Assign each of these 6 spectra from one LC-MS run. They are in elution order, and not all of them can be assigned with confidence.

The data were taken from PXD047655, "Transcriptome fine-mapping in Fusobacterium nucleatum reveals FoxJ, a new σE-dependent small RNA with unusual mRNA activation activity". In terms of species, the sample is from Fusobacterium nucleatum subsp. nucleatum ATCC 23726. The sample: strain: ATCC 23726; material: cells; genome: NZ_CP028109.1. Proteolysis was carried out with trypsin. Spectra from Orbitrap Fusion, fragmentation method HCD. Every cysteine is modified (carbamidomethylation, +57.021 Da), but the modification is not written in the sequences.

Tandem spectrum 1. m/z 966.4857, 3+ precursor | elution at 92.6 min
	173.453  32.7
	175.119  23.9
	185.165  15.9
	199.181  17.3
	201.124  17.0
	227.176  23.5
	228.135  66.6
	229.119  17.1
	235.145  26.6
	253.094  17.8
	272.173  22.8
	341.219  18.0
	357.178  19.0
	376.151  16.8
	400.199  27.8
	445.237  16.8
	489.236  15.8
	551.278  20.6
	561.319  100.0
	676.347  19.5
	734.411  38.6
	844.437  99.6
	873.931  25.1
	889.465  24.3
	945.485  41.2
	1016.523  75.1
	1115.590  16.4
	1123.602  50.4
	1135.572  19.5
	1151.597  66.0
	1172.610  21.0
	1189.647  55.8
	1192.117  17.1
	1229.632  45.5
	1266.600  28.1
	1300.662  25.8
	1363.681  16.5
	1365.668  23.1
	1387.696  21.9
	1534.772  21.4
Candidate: YVHDNGRLPVPN[+0.9840]FSAGGVATPADAALMR, 98%
Modified residues: deamidation on N12
Interpreted peaks:
- 175.12: y1
- 228.14: internal-GVA
- 235.15: a2
- 253.09: internal-HD
- 400.20: b3
- 561.32: y5
- 676.35: y6
- 844.44: y8
- 873.93: y18²⁺
- 945.49: y9
- 1016.52: y10
- 1115.59: y11
- 1123.60: a10
- 1151.60: b10
- 1172.61: y12
- 1192.12: y24²⁺
- 1229.63: y13
- 1300.66: y14
- 1363.68: b12
- 1387.70: y15
- 1534.77: y16

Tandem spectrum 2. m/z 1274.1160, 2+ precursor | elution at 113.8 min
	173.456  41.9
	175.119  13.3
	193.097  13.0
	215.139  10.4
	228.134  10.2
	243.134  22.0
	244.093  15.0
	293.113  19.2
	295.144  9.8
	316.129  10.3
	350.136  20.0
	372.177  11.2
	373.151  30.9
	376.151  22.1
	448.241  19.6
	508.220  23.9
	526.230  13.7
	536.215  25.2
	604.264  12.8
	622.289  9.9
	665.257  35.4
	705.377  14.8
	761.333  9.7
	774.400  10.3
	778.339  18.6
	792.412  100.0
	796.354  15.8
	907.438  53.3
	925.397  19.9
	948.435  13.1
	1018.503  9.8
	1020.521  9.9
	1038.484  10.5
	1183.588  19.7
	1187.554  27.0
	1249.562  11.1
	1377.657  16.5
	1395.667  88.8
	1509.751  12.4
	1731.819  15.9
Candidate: EGFGYELELIPDYLN[+0.9840]SKETAEK via the M+1 peak, 90%
Modified residues: deamidation on N15
Interpreted peaks:
- 215.14: internal-EL-CO
- 243.13: internal-EL
- 293.11: internal-YE
- 316.13: b3-H2O
- 350.14: internal-GYE
- 372.18: internal-ELE
- 373.15: b4-H2O
- 376.15: internal-PDY
- 448.24: y4
- 536.22: b5-H2O
- 604.26: internal-PDYLN[+0.9840]
- 665.26: b6-H2O
- 705.38: y6
- 774.40: y7-H2O
- 778.34: b7-H2O
- 792.41: y7
- 796.35: b7
- 907.44: y8
- 925.40: b8
- 1020.52: y9
- 1038.48: b9
- 1183.59: y10
- 1377.66: y12-H2O
- 1395.67: y12

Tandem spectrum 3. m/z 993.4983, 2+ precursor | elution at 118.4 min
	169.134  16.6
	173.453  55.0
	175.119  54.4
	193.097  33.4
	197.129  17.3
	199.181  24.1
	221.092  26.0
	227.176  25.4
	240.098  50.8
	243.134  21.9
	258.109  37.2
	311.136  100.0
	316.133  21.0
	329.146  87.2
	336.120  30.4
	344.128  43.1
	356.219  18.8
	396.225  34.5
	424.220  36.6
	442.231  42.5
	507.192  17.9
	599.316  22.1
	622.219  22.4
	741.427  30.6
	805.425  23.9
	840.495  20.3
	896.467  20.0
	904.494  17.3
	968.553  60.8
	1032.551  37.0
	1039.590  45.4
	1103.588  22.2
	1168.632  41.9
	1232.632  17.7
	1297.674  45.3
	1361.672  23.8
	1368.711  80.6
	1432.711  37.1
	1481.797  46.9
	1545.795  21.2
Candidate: unassigned

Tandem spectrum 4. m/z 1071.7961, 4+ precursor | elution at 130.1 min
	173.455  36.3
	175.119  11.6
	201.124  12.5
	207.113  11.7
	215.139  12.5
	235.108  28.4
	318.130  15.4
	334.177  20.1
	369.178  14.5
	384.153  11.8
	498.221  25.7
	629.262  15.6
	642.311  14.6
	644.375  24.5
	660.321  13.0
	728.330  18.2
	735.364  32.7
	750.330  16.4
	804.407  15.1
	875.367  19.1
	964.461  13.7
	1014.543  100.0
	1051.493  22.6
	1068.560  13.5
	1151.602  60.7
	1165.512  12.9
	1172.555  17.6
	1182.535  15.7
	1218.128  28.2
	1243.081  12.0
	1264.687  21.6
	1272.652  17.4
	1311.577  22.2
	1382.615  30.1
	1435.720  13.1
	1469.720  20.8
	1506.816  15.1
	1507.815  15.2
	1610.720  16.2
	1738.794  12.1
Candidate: TTDITGAVTLPDGVEMVM[+15.9949]PGDNITMTVELIHPIAMEQGLR via the M+2 peak, 30%; else TTDITGAVTLPDGVEM[+15.9949]VMPGDNITMTVELIHPIAMEQGLR via the M+2 peak, 25%
Same sequence; the site is what is uncertain.
Interpreted peaks, assuming the first:
- 175.12: y1
- 318.13: b3
- 369.18: internal-PDGV
- 384.15: internal-PGDN
- 498.22: internal-PDGVE
- 629.26: internal-PDGVEM
- 642.31: b7-H2O
- 660.32: b7
- 804.41: y7
- 1014.54: y9
- 1151.60: y10
- 1218.13: y22²⁺
- 1264.69: y11
- 1506.82: y13
- 1507.82: y13+i

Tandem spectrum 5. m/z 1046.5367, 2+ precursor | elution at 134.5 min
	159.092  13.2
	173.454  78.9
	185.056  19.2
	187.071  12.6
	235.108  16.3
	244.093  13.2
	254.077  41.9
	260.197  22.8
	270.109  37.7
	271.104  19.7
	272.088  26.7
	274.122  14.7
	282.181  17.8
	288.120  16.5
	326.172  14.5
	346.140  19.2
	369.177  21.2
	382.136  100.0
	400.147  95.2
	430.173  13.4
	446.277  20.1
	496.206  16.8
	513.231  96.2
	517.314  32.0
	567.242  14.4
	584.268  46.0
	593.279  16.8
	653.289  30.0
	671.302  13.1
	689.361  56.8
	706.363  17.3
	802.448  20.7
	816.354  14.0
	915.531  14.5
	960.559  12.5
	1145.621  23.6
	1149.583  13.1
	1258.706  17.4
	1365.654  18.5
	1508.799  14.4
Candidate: SN[-17.0265]SQLASYITELIGDAWIK, 70%
Interpreted peaks:
- 159.09: W immonium
- 185.06: b2
- 187.07: internal-DA
- 244.09: a3
- 254.08: b3-H2O
- 260.20: y2
- 272.09: b3
- 382.14: b4-H2O
- 400.15: b4
- 430.17: internal-GDAW
- 446.28: y3
- 496.21: b5-NH3
- 513.23: b5
- 517.31: y4
- 567.24: b6-NH3
- 584.27: b6
- 653.29: b7-H2O
- 671.30: b7
- 689.36: y6
- 802.45: y7
- 816.35: b8-H2O
- 915.53: y8
- 1145.62: y10
- 1258.71: y11
- 1508.80: y13

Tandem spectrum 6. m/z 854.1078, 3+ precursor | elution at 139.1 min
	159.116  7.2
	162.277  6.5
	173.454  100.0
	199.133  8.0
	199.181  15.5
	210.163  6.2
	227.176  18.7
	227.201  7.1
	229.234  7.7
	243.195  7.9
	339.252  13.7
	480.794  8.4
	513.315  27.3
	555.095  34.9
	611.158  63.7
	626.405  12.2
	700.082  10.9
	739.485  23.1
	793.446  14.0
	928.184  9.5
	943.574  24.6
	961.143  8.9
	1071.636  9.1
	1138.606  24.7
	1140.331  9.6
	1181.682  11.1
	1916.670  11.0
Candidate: AGEADLVIAGGTESMSGAGFILPGAIR, 60%
Interpreted peaks:
- 513.32: y5
- 626.41: y6
- 739.49: y7
- 943.57: y9
- 1071.64: y11